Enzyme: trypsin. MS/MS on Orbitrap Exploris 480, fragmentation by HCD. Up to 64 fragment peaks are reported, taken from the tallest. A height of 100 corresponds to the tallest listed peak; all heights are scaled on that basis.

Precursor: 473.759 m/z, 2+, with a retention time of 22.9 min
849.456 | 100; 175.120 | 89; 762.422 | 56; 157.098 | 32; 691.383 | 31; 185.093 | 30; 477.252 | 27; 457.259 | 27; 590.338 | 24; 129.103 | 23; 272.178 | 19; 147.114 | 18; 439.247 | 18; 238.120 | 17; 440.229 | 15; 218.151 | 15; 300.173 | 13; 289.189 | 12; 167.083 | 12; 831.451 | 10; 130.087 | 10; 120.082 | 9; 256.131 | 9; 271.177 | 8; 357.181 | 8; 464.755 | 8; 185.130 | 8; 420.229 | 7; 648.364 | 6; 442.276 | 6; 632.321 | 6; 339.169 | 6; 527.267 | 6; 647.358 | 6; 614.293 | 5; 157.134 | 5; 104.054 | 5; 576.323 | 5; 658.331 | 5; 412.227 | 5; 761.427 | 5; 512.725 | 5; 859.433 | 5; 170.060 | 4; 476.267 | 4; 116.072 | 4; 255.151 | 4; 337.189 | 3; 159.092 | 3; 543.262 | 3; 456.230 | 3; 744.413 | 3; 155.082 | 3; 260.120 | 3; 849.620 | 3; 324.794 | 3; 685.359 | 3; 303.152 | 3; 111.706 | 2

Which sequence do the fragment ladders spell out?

From precursor m/z 473.759 and charge 2+, the neutral mass comes to 945.503 Da.

Starting from water plus a proton (19.018), the y series reads from the C-terminus:
y1 147.114: +128.096 = K
y2 218.151: +71.037 = A
y3 289.189: +71.038 = A
y4 420.229: +131.040 = M
y5 477.252: +57.023 = G
y6 590.338: +113.086 = L/I
y7 691.383: +101.045 = T
y8 762.422: +71.039 = A
y9 849.456: +87.034 = S
Delta (MH+ - last y): 97.05 = P

b ions: N-terminus first, starting mass one proton (1.007):
b2 185.093: +184.086 = possibly P + S (order not shown)
b3 256.131: +71.038 = A
b4 357.181: +101.050 = T
b? 658.331: +301.150 = a gap that this step does not resolve
Delta mass, final b ion to full peptide (MH+ minus water): 270.17 = a gap that this step does not resolve

PSATLGMAAK is the matched peptide, and its calculated mass is 945.495 Da. The mass differences alone cannot distinguish L from I.

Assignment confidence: 99%
Explained peaks: 849.46 y9+, 762.42 y8+, 157.10 a2+, 691.38 y7+, 185.09 b2+, 477.25 y5+, 590.34 y6+, 129.10 y1-H2O+, 147.11 y1+, 238.12 b3-H2O+, 218.15 y2+, 289.19 y3+, 167.08 b2-H2O+, 831.45 y9-H2O+, 130.09 y1-NH3+, 256.13 b3+, 271.18 y3-H2O+, 357.18 b4+, 464.76 precursor-H2O++, 420.23 y4+, 339.17 b4-H2O+, 104.05 M immonium, 658.33 b7+, 337.19 y7-H2O++, 744.41 y8-H2O+